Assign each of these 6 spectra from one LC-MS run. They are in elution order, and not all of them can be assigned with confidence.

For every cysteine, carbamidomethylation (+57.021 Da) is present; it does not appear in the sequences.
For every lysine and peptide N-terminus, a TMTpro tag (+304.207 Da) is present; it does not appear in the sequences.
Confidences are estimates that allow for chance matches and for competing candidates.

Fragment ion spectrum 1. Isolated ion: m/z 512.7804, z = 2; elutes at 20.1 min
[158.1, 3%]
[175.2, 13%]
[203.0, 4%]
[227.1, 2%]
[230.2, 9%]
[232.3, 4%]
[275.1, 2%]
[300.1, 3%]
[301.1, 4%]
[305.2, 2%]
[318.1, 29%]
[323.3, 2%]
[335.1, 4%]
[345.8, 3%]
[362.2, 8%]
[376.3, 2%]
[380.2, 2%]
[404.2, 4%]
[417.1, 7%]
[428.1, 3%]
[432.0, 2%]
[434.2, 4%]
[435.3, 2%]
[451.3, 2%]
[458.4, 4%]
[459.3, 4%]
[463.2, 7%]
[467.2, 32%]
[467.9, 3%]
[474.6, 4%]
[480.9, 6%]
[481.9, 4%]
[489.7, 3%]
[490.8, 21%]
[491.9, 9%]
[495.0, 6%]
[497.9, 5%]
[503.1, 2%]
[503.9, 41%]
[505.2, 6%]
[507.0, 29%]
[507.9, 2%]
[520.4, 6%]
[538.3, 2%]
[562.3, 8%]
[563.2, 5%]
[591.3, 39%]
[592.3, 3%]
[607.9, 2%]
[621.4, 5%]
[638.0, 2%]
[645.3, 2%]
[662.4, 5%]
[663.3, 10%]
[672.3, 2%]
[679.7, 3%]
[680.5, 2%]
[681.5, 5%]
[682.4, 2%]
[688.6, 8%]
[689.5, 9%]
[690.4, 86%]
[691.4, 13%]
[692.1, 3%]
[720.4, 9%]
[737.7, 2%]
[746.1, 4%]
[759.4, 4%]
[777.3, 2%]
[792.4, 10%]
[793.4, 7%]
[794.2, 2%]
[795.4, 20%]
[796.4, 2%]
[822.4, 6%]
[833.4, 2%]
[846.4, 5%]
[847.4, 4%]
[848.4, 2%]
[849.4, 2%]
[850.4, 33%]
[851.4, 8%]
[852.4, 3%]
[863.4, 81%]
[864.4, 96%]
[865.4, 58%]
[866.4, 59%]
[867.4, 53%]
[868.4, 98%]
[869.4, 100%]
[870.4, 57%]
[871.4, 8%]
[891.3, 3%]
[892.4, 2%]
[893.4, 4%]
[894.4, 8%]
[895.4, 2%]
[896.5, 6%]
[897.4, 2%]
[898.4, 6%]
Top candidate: GTGAVCR
Conf.: 0.95
Lower-ranked matches: none
Chemical formula: C35[13C]7H74N12[15N]2O13S
Monoisotopic mass: 1023.5456 Da
Neutral mass: 1023.546 Da
Assignments: 175.2 (y1 +R); 335.1 (y2 +C); 434.2 (y3 +V); 505.2 (y4 +A); 562.3 (y5 +G); 663.3 (y6 +T); 362.2 (b1 +G); 463.2 (b2 +T); 520.4 (b3 +G); 591.3 (b4 +A); 690.4 (b5 +V); 850.4 (b6 +C); 158.1 (y1-NH3); 318.1 (y2-NH3); 645.3 (y6-H2O); 503.9 (p-H2O++); 592.3 (b4 iso1); 691.4 (b5 iso1); 851.4 (b6 iso1)

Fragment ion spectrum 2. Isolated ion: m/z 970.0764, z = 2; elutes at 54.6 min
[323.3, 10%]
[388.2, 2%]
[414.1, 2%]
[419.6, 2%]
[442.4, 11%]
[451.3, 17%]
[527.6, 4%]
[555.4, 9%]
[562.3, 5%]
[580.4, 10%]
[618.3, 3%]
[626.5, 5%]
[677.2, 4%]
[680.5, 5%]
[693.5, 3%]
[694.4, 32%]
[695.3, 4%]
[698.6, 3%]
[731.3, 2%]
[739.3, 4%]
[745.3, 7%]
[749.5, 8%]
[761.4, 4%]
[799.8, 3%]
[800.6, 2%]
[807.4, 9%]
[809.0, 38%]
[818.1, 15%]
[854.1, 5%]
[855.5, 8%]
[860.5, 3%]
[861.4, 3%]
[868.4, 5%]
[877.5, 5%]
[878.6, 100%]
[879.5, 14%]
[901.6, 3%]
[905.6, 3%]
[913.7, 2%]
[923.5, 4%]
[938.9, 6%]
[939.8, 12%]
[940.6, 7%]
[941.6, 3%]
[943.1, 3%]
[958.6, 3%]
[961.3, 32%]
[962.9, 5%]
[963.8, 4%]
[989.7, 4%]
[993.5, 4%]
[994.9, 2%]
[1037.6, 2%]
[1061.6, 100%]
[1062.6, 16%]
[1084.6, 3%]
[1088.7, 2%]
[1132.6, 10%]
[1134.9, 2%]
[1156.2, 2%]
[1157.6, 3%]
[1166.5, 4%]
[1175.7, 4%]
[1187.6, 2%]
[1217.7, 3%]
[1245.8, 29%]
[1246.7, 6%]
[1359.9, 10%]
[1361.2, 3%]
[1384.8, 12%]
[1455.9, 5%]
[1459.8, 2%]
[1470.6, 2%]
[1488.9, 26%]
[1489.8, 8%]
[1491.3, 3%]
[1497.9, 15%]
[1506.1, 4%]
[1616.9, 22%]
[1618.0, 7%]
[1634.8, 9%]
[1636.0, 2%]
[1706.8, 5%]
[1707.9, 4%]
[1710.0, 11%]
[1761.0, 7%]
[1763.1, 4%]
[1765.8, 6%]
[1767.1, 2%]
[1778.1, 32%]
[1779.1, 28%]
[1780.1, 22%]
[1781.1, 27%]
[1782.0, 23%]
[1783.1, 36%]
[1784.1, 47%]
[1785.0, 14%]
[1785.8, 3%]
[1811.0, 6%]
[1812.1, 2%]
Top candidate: HLKEENEK
Conf.: 0.35
Lower-ranked matches: anything else (prob. 0.65)
Neutral mass: 1938.138 Da
Assignments: 451.3 (y1 +K); 580.4 (y2 +E); 694.4 (y3 +N); 1384.8 (y6 +KEE); 1497.9 (y7 +L); 749.5 (y7++); 442.4 (b1 +H); 555.4 (b2 +L); 1245.8 (b5 +KEE); 1359.9 (b6 +N); 1488.9 (b7 +E); 562.3 (y2-H2O); 1088.7 (a4); 1217.7 (a5); 961.3 (p-H2O++); 695.3 (y3 iso1); 1246.7 (b5 iso1); 1489.8 (b7 iso1)

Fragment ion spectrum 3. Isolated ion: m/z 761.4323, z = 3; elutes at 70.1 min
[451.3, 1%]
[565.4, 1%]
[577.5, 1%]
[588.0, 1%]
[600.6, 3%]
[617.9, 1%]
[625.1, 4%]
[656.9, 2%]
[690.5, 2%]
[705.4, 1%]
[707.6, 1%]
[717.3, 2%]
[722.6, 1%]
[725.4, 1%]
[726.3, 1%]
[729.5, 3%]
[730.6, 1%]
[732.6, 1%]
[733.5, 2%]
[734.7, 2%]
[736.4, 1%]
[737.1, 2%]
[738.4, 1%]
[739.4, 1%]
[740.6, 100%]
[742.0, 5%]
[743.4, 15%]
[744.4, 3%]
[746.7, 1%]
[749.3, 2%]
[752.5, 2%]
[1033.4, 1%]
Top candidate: unknown
Neutral mass: 2281.275 Da

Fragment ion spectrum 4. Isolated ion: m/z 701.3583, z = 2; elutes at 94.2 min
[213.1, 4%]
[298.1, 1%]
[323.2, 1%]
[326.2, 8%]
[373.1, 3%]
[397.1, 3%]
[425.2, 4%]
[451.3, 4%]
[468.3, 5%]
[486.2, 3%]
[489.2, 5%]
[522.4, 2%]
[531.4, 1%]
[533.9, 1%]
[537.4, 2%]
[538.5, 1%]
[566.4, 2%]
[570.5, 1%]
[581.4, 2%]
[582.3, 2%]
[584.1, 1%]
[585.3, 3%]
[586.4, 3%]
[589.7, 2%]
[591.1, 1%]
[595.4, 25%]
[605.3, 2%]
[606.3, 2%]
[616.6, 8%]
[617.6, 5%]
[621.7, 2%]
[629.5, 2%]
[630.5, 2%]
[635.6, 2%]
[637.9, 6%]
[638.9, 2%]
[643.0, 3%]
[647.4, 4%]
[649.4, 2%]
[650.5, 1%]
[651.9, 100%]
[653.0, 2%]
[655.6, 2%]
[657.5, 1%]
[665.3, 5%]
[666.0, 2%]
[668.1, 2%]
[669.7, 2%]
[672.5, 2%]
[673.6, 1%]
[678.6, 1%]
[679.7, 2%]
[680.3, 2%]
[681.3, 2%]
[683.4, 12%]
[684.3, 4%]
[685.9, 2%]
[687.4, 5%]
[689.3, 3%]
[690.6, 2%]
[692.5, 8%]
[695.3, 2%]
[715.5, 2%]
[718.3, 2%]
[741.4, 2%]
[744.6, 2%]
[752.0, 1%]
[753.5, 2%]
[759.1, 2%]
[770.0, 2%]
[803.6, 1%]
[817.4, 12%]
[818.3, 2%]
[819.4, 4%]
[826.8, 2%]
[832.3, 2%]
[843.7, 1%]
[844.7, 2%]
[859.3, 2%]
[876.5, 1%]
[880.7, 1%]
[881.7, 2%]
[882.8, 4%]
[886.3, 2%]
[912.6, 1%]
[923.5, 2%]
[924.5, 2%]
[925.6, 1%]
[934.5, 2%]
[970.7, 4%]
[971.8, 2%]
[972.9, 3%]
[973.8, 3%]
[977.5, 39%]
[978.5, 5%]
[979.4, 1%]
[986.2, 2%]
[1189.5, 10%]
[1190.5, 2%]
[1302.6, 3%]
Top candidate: unknown
Neutral mass: 1400.702 Da

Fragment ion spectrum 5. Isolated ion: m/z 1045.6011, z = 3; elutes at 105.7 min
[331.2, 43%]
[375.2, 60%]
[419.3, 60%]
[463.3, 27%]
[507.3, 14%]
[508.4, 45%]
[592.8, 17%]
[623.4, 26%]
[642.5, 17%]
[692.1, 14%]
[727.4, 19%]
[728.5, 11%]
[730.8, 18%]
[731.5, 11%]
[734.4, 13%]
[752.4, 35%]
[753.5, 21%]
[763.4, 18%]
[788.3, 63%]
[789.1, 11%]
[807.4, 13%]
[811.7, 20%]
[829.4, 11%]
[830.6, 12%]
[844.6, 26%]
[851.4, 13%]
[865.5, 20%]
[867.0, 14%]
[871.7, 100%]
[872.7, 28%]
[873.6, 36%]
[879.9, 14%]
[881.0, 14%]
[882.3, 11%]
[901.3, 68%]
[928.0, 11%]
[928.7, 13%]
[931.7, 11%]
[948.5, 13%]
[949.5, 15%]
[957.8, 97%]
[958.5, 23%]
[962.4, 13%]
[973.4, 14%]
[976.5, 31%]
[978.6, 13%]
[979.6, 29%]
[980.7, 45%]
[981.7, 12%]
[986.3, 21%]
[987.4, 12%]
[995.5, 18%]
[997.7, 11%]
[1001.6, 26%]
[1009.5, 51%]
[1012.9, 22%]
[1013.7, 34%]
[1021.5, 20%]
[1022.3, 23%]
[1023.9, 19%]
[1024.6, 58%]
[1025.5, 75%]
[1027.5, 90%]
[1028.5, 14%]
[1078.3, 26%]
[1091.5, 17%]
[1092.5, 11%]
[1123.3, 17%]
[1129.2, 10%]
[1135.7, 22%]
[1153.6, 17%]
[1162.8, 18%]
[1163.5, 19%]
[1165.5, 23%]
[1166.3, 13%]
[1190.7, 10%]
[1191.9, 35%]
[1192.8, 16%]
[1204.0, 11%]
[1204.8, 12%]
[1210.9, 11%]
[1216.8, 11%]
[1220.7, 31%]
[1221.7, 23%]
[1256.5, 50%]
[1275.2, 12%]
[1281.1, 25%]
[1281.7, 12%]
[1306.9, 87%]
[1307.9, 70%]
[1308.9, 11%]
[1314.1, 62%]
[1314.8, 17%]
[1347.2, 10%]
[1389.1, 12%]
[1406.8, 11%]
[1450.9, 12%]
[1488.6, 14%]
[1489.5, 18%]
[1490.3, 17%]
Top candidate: unidentified
Neutral mass: 3133.781 Da

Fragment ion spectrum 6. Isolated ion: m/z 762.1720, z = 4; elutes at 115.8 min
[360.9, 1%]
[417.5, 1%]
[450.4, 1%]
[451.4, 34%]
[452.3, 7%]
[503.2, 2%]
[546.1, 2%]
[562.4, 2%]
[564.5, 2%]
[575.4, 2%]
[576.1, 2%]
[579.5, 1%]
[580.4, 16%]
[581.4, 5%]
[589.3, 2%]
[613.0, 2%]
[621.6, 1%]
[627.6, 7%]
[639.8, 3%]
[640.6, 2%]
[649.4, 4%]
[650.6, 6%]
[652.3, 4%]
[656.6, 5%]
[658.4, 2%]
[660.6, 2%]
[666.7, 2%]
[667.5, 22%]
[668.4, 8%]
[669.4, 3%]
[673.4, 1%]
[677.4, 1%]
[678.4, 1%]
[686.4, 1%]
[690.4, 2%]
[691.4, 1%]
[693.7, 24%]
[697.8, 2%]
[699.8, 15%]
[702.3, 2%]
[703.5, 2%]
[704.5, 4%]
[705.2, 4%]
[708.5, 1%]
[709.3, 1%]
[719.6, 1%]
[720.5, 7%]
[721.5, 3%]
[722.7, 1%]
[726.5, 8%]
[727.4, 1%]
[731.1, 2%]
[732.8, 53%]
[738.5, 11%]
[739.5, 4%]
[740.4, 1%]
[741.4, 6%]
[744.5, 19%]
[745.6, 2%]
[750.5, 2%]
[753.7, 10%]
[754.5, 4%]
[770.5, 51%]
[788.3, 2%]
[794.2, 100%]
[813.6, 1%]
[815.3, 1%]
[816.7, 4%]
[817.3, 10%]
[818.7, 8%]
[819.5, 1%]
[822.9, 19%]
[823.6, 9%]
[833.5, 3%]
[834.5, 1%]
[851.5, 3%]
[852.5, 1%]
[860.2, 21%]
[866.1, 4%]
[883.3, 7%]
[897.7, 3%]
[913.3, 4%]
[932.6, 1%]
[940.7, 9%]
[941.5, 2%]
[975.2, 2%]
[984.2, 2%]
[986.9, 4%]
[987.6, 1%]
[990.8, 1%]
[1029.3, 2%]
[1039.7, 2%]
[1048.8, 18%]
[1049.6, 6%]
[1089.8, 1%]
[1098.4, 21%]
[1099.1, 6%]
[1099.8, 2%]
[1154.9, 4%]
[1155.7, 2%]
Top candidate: ALEKVEEVEEDSEVLASEK
Conf.: 0.99
Lower-ranked matches: none
Chemical formula: C114[13C]21H224N24[15N]6O47
Monoisotopic mass: 3044.6587 Da
Neutral mass: 3044.659 Da
Assignments: 451.4 (y1 +K); 580.4 (y2 +E); 667.5 (y3 +S); 738.5 (y4 +A); 851.5 (y5 +L); 770.5 (y11++); 818.7 (b9++); 883.3 (b10++ +E); 940.7 (b11++ +D); 1048.8 (b13++ +SE); 1098.4 (b14++ +V); 1154.9 (b15++ +L); 562.4 (y2-H2O); 649.4 (y3-H2O); 720.5 (y4-H2O); 452.3 (y1 iso1); 581.4 (y2 iso1); 668.4 (y3 iso1); 739.5 (y4 iso1); 852.5 (y5 iso1)

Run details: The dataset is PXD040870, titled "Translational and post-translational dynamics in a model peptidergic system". Sample: Rattus norvegicus. The sample: strain: Sprague Dawley; material: supraoptic nucleus (neuronal cell bodies); group: treatments mixed within TMT plex: control and 48 h water deprivation; fraction: 13. Protease for the digest: trypsin. How were the spectra acquired? On Orbitrap Fusion Lumos, using CID. Fragment m/z values are accurate only to about 0.5.